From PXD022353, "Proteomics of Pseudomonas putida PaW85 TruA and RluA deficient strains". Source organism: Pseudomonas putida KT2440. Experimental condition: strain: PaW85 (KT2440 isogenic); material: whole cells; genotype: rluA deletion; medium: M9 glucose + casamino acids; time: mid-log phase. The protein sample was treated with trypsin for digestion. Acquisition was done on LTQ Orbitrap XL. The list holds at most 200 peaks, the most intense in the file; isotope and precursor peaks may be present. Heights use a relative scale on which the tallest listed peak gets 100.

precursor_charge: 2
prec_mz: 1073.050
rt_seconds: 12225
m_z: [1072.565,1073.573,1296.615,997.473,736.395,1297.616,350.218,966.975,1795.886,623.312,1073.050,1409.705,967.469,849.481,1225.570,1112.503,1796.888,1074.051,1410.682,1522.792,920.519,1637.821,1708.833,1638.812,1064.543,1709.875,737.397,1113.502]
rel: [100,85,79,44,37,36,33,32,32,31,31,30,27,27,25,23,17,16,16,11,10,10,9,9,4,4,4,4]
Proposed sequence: VIHSADLIALDGVEEGGFFR (99%)
PTMs: none
Formula: C97H149N25O30
Calculated mass: 2144.0902 Da
Identified fragments:
- 350.218: b(3)
- 623.312: b(6)
- 736.395: b(7)
- 737.397: b(7) 13C
- 849.481: b(8)
- 920.519: b(9)
- 966.975: y(18) 2+
- 967.469: y(18) 2+ 13C
- 997.473: y(9)
- 1064.543: precursor-NH3 2+
- 1073.050: precursor 2+
- 1112.503: y(10)
- 1113.502: y(10) 13C
- 1225.570: y(11)
- 1296.615: y(12)
- 1297.616: y(12) 13C
- 1409.705: y(13)
- 1522.792: y(14)
- 1637.821: y(15)
- 1638.812: y(15) 13C
- 1708.833: y(16)
- 1795.886: y(17)
- 1796.888: y(17) 13C